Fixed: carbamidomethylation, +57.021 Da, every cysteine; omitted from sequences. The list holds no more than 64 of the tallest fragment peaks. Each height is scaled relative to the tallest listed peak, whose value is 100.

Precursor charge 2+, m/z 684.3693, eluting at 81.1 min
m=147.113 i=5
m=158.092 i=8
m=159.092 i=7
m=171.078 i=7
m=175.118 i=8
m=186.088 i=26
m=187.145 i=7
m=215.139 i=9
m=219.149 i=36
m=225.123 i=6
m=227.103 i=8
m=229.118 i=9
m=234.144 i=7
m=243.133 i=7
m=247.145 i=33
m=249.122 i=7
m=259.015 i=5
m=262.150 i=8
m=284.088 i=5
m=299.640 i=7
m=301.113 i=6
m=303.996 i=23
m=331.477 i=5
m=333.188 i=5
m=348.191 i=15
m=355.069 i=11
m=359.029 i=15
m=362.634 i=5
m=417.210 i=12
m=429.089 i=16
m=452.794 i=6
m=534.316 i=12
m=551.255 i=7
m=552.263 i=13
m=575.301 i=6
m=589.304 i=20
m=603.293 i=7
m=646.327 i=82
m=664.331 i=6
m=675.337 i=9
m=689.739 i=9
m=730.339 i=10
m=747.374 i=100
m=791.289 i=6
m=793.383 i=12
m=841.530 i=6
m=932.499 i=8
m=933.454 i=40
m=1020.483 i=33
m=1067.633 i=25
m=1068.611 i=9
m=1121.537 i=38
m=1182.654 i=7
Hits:
1. NADPEFLALLHK 0.90
Formula: C63H98N16O18
Monoisotopic mass: 1366.7245 Da
Intensity explained: 13%
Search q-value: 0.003
Protein match: C-terminal-binding protein 2 (ctbp2a, A0AB32T658)
Precursor neutral mass: 1366.724 Da
Order not fixed by the main ion series: N1-A2, P4-E5, F6-H11
Peaks accounted for:
y(1): 147.113
y(7): 841.530
y(9): 1067.633
y(9)^2+: 534.316
y(10): 1182.654
b(2): 186.088
b(3): 301.113
b(3)-NH3: 284.088
a(2): 158.092
Likely co-fragmented peptide: VFTSWTGGGAAASR [z=2] - y(1) 175.118, b(2) 247.145, y(2) 262.150, y(3) 333.188, b(3) 348.191, y(7) 589.304, y(8) 646.327, y(9) 747.374, y(10) 933.454, y(11) 1020.483, y(12) 1121.537

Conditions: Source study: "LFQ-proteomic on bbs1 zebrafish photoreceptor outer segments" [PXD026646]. In terms of species, the sample is from Danio rerio. Protease used: trypsin. Mass spectrometer: Q Exactive HF. Fragmentation method: HCD.